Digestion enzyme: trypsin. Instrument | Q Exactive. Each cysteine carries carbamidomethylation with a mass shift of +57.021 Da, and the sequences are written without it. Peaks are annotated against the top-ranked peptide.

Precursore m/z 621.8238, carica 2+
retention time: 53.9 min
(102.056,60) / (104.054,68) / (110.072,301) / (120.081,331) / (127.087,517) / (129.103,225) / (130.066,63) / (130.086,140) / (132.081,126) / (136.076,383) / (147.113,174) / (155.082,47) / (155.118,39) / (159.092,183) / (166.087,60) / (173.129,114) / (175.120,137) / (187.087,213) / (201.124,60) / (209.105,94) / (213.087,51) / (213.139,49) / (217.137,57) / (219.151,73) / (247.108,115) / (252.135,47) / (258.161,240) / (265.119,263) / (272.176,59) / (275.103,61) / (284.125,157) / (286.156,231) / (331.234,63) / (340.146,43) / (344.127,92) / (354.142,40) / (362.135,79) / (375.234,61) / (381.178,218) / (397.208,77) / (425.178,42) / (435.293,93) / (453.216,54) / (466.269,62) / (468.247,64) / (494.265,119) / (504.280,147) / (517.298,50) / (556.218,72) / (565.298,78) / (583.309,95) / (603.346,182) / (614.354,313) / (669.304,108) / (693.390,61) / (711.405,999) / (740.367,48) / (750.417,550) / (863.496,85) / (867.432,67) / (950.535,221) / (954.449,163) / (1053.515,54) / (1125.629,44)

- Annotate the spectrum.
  {"y1 +R": 175.120, "y3 +TV": 375.234, "y4 +E": 504.280, "y5 +V": 603.346, "y6 +F": 750.417, "y7 +I": 863.496, "y8 +S": 950.535, "b2-H2O": 275.103, "b3-H2O": 362.135, "a1": 102.056, "a2": 265.119, "immonium F": 120.081, "immonium Y": 136.076}

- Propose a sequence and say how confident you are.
  - EYSIFVETVR [99%]
Another precursor seems to contribute: VWIMAHTDVVPPGELAK [z=3] - y1 147.113, b2 286.156, y3 331.234, y5 517.298, y6 614.354, y7 711.405, b8 954.449, b9 1053.515